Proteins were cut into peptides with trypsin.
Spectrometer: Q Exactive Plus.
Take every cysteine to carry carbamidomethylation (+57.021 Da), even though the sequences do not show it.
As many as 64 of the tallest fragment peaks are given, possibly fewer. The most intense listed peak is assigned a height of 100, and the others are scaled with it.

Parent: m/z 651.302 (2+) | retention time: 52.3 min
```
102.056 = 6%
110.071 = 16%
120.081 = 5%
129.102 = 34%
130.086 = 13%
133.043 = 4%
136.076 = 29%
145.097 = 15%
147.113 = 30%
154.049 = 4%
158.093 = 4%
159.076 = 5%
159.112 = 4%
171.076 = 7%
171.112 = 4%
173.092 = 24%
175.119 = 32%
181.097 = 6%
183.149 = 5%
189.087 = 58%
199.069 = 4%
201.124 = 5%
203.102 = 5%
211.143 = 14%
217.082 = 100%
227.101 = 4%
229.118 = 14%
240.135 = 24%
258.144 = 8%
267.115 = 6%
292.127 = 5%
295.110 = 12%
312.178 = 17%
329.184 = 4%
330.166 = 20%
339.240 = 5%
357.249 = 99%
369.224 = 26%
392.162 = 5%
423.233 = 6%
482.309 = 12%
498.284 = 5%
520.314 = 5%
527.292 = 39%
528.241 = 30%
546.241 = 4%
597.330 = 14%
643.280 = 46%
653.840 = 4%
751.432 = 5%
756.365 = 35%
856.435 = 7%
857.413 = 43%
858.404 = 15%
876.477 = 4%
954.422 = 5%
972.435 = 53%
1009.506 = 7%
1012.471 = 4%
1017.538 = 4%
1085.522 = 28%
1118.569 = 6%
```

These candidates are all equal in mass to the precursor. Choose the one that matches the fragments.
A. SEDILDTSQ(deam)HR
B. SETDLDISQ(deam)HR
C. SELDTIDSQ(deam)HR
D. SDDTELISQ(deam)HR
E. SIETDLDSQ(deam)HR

The peptide is SELDTIDSQ(deam)HR (C). The matched b and y ions number 5 for A, 6 for B, 10 for C, 2 for D and 8 for E.

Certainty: 0.95
Assigned peaks: 175.12 y1 +R, 312.18 y2 +H, 643.28 y5 +DSQ(deam), 756.37 y6 +I, 857.41 y7 +T, 972.44 y8 +D, 1085.52 y9 +L, 217.08 b2 +SE, 330.17 b3 +L, 546.24 b5 +DT, 158.09 y1-NH3, 954.42 y8-H2O, 199.07 b2-H2O, 189.09 a2, 201.12 LD-CO internal, 229.12 LD internal, 102.06 immonium E, 110.07 immonium H